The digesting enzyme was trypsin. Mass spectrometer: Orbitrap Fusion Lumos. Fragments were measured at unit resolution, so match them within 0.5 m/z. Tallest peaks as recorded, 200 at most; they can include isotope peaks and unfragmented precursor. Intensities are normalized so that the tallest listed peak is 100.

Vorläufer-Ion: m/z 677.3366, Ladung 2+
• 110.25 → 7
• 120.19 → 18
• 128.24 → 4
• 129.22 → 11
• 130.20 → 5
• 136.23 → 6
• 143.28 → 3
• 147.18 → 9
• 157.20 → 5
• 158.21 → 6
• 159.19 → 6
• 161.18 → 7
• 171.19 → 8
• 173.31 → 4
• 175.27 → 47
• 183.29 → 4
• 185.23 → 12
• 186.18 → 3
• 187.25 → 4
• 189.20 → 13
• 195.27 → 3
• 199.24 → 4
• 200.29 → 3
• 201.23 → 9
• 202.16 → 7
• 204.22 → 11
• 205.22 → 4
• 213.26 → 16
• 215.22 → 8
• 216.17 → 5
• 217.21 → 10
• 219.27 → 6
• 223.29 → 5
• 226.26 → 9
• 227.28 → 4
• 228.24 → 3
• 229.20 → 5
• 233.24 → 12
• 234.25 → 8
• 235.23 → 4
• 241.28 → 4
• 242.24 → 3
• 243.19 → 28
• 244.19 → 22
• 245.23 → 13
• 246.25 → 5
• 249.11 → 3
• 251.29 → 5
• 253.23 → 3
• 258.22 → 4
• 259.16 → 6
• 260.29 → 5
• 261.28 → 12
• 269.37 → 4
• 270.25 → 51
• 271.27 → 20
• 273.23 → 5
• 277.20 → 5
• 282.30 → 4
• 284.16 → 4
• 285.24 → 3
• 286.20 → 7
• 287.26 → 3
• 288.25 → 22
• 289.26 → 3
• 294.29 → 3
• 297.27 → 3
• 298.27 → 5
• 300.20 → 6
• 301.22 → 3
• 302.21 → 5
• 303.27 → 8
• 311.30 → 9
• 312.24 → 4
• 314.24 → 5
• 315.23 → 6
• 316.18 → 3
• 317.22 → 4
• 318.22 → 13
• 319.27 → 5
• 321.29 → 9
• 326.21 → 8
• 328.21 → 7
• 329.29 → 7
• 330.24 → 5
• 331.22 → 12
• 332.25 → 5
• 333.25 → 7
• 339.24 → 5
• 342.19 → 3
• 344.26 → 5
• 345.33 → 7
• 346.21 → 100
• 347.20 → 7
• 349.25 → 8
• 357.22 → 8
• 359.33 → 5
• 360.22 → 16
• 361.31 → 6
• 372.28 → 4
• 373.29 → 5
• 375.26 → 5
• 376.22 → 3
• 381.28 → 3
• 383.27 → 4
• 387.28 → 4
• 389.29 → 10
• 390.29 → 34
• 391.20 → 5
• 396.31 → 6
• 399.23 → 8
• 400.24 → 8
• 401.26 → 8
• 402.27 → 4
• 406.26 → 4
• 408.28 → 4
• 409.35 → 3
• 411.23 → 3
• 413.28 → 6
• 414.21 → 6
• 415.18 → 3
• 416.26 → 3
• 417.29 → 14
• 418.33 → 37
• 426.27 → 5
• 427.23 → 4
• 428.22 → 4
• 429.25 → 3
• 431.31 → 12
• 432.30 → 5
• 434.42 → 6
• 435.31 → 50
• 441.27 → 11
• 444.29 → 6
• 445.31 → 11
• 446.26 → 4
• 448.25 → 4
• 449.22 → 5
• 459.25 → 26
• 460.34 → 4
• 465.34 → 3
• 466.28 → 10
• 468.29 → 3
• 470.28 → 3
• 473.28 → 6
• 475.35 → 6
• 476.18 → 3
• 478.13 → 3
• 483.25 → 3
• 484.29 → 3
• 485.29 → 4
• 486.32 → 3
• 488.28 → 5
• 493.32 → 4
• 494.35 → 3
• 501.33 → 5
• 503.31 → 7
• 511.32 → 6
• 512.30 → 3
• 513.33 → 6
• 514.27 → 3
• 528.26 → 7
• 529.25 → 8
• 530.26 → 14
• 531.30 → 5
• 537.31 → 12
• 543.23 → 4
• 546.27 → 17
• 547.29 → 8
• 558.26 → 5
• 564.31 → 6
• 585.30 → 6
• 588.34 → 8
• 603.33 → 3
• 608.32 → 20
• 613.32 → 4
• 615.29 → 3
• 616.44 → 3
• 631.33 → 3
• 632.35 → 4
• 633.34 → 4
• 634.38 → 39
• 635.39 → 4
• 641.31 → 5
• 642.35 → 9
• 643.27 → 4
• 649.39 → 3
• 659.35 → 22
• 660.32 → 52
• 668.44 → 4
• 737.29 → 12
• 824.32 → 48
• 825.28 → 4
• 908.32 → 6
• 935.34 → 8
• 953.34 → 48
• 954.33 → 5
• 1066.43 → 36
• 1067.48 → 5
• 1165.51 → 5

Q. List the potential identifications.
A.
* TSVLESEAAYQR [99%]

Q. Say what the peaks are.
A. 171.19 is b2-H2O, 175.27 is y1, 189.20 is b2, 270.25 is b3-H2O, 288.25 is b3, 303.27 is y2, 383.27 is b4-H2O, 401.26 is b4, 466.28 is y3, 530.26 is b5, 531.30 is b5 isotope, 537.31 is y4, 608.32 is y5, 737.29 is y6, 824.32 is y7, 825.28 is y7 isotope, 953.34 is y8, 954.33 is y8 isotope, 1066.43 is y9, 1067.48 is y9 isotope

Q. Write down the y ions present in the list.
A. y1, y2, y3, y4, y5, y6, y7, y8 and y9.

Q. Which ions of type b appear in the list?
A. b2, b3, b4 and b5.